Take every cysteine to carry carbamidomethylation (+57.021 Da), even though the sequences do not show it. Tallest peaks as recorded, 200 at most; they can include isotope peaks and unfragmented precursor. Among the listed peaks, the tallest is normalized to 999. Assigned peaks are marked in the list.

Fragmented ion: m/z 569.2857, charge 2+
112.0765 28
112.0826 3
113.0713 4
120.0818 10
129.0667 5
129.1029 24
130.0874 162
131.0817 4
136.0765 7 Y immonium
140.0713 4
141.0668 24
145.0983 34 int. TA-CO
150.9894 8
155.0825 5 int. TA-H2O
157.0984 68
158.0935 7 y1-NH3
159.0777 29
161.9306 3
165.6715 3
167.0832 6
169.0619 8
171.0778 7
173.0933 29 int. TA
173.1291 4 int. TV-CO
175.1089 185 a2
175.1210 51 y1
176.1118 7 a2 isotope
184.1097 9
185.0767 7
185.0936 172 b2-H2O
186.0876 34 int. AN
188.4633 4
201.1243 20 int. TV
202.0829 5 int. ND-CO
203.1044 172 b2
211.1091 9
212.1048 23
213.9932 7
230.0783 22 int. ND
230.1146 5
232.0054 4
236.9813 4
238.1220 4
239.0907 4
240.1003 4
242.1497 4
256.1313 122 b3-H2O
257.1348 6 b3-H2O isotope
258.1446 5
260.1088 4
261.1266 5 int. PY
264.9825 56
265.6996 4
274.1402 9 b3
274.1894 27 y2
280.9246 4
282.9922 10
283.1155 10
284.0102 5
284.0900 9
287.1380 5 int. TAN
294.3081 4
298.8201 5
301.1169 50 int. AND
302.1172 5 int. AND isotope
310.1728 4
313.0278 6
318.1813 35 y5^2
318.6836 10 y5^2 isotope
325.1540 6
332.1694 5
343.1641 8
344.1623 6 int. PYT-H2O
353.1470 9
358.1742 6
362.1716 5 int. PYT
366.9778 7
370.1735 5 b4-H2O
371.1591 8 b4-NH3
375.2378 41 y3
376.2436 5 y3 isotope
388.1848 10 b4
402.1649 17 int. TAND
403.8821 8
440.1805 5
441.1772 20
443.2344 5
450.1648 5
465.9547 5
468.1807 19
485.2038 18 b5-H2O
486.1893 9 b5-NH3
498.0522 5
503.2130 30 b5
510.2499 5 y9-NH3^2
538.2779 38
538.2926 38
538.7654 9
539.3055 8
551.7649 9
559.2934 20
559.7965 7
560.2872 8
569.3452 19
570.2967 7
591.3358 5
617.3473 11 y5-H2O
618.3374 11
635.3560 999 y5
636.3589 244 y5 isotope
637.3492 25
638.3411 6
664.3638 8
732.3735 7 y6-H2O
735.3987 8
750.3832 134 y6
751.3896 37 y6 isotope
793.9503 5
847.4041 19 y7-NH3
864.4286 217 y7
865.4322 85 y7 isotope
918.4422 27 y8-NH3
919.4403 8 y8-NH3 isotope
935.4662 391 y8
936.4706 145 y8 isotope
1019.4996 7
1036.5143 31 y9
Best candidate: TTANDPYTVR
ID confidence: very strong
PTMs: none; Elemental formula: C48H76N14O18; Mass error: +9.3 ppm; Protein: Probable G-protein coupled receptor 21 (GPR21, Q99679); Order not fixed by the main ion series: P6-Y7

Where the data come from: Origin (species): Homo sapiens. Frag. method: HCD.